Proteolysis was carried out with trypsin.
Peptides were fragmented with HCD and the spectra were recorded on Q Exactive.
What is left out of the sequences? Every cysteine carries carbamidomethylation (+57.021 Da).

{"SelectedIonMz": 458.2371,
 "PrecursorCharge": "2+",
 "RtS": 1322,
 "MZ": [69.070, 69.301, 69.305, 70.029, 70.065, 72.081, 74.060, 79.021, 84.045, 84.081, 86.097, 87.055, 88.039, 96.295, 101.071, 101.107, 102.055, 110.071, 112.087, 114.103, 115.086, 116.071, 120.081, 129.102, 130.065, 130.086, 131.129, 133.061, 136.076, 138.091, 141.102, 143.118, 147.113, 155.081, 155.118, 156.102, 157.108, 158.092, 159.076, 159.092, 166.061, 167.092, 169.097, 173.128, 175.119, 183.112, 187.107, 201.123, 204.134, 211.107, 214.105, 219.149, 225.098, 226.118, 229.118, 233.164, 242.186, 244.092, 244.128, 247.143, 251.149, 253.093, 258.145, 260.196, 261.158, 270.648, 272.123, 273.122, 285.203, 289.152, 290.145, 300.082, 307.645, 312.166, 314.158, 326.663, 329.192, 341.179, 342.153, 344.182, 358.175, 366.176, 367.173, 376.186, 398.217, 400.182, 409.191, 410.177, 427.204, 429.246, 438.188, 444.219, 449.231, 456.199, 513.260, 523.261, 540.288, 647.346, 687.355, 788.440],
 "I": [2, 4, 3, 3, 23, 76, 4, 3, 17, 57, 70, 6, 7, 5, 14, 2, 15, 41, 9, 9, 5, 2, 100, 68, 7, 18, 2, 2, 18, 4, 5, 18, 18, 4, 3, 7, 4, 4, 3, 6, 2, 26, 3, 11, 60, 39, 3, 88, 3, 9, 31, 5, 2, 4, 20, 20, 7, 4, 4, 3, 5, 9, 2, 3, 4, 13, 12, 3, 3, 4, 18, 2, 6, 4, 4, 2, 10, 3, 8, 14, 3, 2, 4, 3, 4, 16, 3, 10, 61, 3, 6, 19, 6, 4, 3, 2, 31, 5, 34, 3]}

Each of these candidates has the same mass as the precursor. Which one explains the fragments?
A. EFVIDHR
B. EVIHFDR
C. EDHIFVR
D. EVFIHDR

D

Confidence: confident, 99%
Ion assignments:
72.08 → imm V
84.05 → imm E-H2O
86.10 → imm L/I
88.04 → imm D
102.06 → a1+
110.07 → imm H
112.09 → imm R-NH3
120.08 → imm F
157.11 → y1-H2O+
158.09 → y1-NH3+
175.12 → y1+
201.12 → a2+
211.11 → b2-H2O+
219.15 → int VF-CO
225.10 → int HD-CO
229.12 → b2+
233.16 → int FI-CO
247.14 → int VF
251.15 → int IH
253.09 → int HD
261.16 → int FI
270.65 → y4++
273.12 → y2-NH3+
290.15 → y2+
344.18 → y5++
358.18 → b3-H2O+
366.18 → int IHD
376.19 → b3+
398.22 → int FIH
409.19 → y3-H2O+
410.18 → y3-NH3+
427.20 → y3+
449.23 → precursor-H2O++
523.26 → y4-NH3+
540.29 → y4+
687.36 → y5+